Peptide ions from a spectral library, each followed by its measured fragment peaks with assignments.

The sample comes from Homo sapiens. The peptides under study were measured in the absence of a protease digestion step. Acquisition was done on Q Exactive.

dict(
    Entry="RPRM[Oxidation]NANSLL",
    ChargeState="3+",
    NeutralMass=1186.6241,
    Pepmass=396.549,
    data=[(132.102, 19, "y1"), (347.209, 2), (456.292, 10), (505.768, 1), (536.283, 1), (671.341, 3, "b5"), (714.382, 3, "a6"), (742.377, 4, "b6"), (759.404, 3), (792.413, 7), (828.423, 2), (851.459, 29), (856.408, 29), (861.435, 8), (878.473, 1), (879.449, 28, "b8-CH4SO"), (897.446, 2), (898.433, 5), (913.441, 5), (915.458, 79, "a8"), (925.436, 32, "b8-H2O"), (926.423, 1, "b8-NH3"), (942.467, 6), (943.445, 100, "b8"), (964.542, 26), (992.538, 10, "b9-CH4SO"), (998.533, 4), (1011.520, 4), (1026.526, 3), (1028.541, 50, "a9"), (1038.523, 3, "b9-H2O"), (1056.537, 20, "b9"), (1068.568, 3), (1096.565, 2), (1114.573, 4), (1186.672, 8)]
)
Confidence in the match: 99%

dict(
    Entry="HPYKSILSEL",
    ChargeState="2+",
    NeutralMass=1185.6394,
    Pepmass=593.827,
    data=[(120.080, 7), (129.102, 3), (132.102, 8, "y1"), (167.055, 4), (173.128, 3), (189.087, 5), (201.123, 6), (217.082, 17), (233.165, 7), (235.119, 17, "b2"), (239.094, 20), (243.133, 16, "y2-H2O"), (268.979, 4), (285.009, 29), (299.061, 20), (303.020, 8), (330.165, 4, "y3-H2O"), (348.176, 5, "y3"), (355.070, 100), (373.080, 14), (380.171, 9, "b3-H2O"), (389.218, 4, "internal PYK"), (415.038, 6), (418.995, 11), (702.417, 14, "internal PYKSIL"), (708.382, 8, "b6-H2O"), (726.398, 6, "b6"), (745.324, 4), (746.338, 5), (789.458, 10), (793.471, 5), (809.329, 4), (810.324, 9), (811.482, 14, "a7"), (821.463, 15, "b7-H2O"), (839.478, 14, "b7"), (855.412, 4), (873.420, 6), (878.449, 3), (880.506, 4), (890.485, 7), (896.461, 6), (908.493, 11, "b8-H2O"), (909.384, 5), (914.472, 6), (918.496, 9), (924.456, 4), (925.361, 5), (926.512, 4, "b8"), (942.466, 3), (952.537, 7, "y8"), (958.504, 4), (986.505, 7), (1009.546, 12), (1019.531, 5), (1027.551, 12), (1031.568, 5, "y9-H2O"), (1037.527, 20), (1049.586, 43, "y9"), (1055.535, 17), (1057.542, 3), (1071.650, 4), (1073.553, 4), (1168.628, 26)]
)
Confidence in the match: 99%